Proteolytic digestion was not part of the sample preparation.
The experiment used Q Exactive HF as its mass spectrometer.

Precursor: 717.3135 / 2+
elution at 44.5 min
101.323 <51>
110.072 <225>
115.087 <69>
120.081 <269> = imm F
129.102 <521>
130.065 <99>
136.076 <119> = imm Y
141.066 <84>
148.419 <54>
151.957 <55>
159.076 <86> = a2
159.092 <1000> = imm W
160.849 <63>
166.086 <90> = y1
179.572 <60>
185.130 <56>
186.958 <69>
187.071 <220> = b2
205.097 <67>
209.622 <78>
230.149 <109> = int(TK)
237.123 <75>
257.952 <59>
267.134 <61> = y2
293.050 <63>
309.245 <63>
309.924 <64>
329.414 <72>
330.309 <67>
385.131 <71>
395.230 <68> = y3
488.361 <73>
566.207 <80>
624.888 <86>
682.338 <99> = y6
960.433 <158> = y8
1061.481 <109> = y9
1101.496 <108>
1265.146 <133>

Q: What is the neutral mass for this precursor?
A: From (m/z − 1.00728) × 2 we get 1432.612 Da.

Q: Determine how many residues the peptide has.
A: It has 12 residues.

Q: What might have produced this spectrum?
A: GEWTYDDATKTF
Est. probability: 99%